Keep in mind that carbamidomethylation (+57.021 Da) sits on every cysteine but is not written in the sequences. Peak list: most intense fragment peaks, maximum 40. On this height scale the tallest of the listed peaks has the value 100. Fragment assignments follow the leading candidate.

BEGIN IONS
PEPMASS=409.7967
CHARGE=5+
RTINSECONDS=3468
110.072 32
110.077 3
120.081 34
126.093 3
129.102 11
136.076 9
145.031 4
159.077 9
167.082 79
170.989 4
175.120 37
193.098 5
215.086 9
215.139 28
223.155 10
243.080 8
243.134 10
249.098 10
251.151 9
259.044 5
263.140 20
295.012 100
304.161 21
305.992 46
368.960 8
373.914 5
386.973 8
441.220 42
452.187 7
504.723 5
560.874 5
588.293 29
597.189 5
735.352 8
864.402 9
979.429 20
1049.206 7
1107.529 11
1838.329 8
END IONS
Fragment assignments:
175.120	y1
304.161	y2
441.220	y3
588.293	y4
735.352	y5
864.402	y6
979.429	y7
1107.529	y8
243.134	b2
215.139	a2
223.155	int. HI-28
251.151	int. HI
452.187	int. DAQH
110.072	immonium H
120.081	immonium F
Match: LEMDAQHIKDEFFHER
Assignment confidence: 0.99
Lower-ranked matches: -
Mods: none
Molecular formula: C90H133N25O28S
Explained intensity: 45%
From protein: GRIP and coiled-coil domain-containing protein 2 (GCC2, Q8IWJ2)
Residues: 365-380
Order not shown by the fragments: L1-E2, M3-I8

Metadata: Sample origin: Homo sapiens. Protein cleavage by trypsin. Fragmentation | HCD.